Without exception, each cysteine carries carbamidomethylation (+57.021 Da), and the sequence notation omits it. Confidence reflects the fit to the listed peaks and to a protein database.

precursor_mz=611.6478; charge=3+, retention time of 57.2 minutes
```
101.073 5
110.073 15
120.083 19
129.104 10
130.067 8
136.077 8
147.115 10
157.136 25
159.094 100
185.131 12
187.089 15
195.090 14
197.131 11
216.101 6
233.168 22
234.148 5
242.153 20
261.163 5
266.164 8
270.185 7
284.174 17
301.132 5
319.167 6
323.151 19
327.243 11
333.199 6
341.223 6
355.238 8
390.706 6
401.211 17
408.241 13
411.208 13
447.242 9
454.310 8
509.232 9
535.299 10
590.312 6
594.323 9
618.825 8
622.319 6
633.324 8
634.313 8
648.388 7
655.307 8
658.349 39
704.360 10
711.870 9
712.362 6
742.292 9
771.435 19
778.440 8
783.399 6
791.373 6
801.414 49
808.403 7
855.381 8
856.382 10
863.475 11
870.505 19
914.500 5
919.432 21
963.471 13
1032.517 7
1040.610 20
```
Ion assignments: 147.115 y1, 284.174 y2, 447.242 y3, 633.324 y4, 704.360 y5, 801.414 y6, 401.211 y6²⁺, 914.500 y7, 590.312 y9²⁺, 618.825 y10²⁺, 711.870 y11²⁺, 411.208 b3, 791.373 b6, 919.432 b7, 1032.517 b8, 129.104 y1-H2O, 266.164 y2-H2O, 197.131 a2, 323.151 internal GHQ, 509.232 internal WGHQ, 655.307 internal PAWYH, 101.073 Imm-Q, 110.073 Imm-H, 136.077 Imm-Y, 159.094 Imm-W
Top hit: [Gln->pyro-Glu]-QLWWGHQIPAWYHK
Confidence: near certain, 99%
Precursor mass error: +14.6 ppm | Share of listed intensity explained: 47% | Protein match: Valine--tRNA ligase (valS, A0AAW9KDL0) | Taxon: Carnobacterium maltaromaticum | Observed mass: 1831.922 Da | Stretches of unproven order: Q1-W3
Another precursor seems to contribute: ETHMNELISQLGMLSK/3 at m/z 610.98, with 234.148 y2, 535.299 y5, 742.292 b6, 855.381 b7, 863.475 y8

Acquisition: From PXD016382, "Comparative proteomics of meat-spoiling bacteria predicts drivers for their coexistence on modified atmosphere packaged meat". Sample conditions: material: bacterial cells; medium: meat simulation medium; time: exponential growth phase. The protease here was trypsin. Fragmentation was carried out by HCD, with Q Exactive HF-X as the instrument.